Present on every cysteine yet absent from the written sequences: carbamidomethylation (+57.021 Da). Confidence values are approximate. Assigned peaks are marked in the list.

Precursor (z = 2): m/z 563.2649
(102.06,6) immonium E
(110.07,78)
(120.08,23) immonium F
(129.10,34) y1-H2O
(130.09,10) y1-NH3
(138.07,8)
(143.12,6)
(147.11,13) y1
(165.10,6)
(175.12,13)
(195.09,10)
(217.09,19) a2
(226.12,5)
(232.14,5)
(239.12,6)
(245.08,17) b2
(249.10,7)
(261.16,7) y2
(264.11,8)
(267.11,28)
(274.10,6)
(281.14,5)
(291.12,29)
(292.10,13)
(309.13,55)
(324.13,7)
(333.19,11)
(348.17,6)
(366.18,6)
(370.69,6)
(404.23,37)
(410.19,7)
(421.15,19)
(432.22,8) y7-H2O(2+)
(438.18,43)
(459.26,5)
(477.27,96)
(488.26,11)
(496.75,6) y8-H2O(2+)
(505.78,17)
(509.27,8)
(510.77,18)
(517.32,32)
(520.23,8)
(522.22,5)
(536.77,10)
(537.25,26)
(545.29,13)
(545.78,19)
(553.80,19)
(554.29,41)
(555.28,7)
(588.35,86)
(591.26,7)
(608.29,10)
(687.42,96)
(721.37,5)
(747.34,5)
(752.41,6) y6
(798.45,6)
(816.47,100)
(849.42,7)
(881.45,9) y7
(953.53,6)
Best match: N[+0.9840]EEDKFTNK (prob. 70%)

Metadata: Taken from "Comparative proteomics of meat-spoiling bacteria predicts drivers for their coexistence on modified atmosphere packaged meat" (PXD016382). Protein digestion was performed with trypsin. The mass spectrometer used was Q Exactive HF-X, with HCD as the fragmentation method.